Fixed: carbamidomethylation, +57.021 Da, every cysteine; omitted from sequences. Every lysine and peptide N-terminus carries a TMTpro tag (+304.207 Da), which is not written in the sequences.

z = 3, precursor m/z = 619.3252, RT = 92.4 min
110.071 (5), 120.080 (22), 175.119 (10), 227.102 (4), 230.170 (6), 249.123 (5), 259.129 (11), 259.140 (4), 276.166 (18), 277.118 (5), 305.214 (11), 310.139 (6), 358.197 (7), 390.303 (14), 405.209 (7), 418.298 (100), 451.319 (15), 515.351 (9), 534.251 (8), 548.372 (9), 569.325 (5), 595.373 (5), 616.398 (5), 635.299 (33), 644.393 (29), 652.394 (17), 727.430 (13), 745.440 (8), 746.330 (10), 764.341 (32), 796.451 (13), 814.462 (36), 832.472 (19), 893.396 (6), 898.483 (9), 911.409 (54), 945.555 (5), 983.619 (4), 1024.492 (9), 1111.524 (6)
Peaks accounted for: 120.080 immonium F, 175.119 y1, 227.102 PE internal, 249.123 FE-CO internal, 259.140 y2-NH3, 276.166 y2, 277.118 FE internal, 305.214 tag ion, 390.303 a1, 405.209 y3, 418.298 b1, 515.351 b2, 534.251 y4, 616.398 a3, 635.299 y5, 644.393 b3, 727.430 b4-H2O, 745.440 b4, 746.330 y6-H2O, 764.341 y6, 814.462 b5-H2O, 832.472 b5, 893.396 y7-H2O, 911.409 y7, 945.555 b6, 1024.492 y8, 1111.524 y9
What it could be: {"LPETSLFETEETR": "99%"}
Modifications: only the fixed ones | Molecular formula: C75[13C]7H131N17[15N]2O29 | Precursor error: +0.1 ppm | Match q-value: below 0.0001 | Species: Mus musculus | Stretches of unproven order: none

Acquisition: Organism of origin: Mus musculus. Recorded for this sample: material: chondrocytes; extract: total protein (unenriched); fraction: 09. The protease here was trypsin. What were the spectra measured on? Orbitrap Fusion Lumos.